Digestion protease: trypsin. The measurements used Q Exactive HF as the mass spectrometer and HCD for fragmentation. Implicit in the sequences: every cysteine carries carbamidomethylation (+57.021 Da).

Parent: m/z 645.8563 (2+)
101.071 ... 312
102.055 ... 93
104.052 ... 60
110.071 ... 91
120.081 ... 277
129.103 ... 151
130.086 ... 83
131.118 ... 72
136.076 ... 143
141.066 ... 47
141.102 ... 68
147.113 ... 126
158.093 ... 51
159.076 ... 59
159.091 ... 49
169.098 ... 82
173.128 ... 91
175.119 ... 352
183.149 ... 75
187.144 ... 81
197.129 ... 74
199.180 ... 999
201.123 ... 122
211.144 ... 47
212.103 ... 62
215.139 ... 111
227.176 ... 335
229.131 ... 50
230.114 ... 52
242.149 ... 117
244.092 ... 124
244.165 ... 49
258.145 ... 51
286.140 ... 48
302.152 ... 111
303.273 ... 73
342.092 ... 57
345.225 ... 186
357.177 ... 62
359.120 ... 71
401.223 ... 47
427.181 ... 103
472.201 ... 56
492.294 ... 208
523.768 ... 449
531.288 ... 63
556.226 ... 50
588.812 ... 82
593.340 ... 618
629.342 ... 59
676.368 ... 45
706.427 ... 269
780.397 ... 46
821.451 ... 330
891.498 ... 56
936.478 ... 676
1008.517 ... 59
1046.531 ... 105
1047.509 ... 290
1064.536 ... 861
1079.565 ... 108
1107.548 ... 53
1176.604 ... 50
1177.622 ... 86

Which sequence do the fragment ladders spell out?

The neutral mass of the precursor (m/z 645.8563, 2+) is 1289.698 Da.

Reading the y ions from the C-terminus, with water plus a proton (19.018) as the start:
y1 175.119: +156.101 = R
y3 345.225: +170.106 = perhaps A + V, or G + L/I (order unknown)
y4 492.294: +147.069 = F
y5 593.340: +101.046 = T
y6 706.427: +113.087 = L/I
y7 821.451: +115.024 = D
y8 936.478: +115.027 = D
y9 1064.536: +128.058 = Q
y10 1177.622: +113.086 = L/I
From the final y ion to the full peptide (MH+): 113.08 = L/I

Combined: LLQDDLTF[170.106]R. These steps give only the mass of each gap. L is written for L/I.

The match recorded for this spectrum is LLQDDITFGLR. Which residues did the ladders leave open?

Gap 170.106 -> GL (170.106)
Its calculated mass is 1289.698 Da, and the precursor gives 1289.698.

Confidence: 0.99
Explained peaks:
Q immonium	101.071
F immonium	120.081
y1-NH3+	158.093
y1+	175.119
int IT-CO	187.144
int IT-H2O	197.129
a2+	199.180
int IT	215.139
b2+	227.176
int LQ	242.149
int QD	244.092
y3+	345.225
int LQD	357.177
int QDD	359.120
int LQDD	472.201
y4+	492.294
y9-H2O++	523.768
y5+	593.340
y6+	706.427
y7+	821.451
y8+	936.478
y9-H2O+	1046.531
y9-NH3+	1047.509
y9+	1064.536
y10+	1177.622